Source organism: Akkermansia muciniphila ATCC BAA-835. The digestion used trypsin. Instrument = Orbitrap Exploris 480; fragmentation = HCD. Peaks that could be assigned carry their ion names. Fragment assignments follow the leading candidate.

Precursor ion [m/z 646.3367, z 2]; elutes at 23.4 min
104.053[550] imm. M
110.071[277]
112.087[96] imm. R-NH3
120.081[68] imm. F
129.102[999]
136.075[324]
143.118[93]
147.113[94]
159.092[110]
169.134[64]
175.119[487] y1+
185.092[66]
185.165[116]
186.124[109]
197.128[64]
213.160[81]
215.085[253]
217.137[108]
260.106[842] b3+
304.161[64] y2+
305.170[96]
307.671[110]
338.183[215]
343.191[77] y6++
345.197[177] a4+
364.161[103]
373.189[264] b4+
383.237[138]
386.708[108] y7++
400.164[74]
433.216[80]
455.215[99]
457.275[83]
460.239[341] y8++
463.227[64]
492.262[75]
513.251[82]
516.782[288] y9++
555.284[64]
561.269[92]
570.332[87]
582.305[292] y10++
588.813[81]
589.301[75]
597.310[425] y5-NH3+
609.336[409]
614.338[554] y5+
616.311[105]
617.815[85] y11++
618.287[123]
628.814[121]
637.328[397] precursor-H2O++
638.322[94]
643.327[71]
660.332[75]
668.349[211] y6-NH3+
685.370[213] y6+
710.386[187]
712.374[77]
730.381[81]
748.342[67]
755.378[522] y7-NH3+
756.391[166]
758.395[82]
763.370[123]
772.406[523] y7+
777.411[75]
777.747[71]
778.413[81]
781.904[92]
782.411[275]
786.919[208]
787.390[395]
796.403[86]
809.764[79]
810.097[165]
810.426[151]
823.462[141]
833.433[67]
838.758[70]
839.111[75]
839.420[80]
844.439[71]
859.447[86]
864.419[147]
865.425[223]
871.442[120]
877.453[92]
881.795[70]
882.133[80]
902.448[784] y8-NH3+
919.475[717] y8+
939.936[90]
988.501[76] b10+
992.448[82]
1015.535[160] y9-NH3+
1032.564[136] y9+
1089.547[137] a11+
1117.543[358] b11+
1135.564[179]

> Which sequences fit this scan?
1. GAMIFSAPGRER | 99%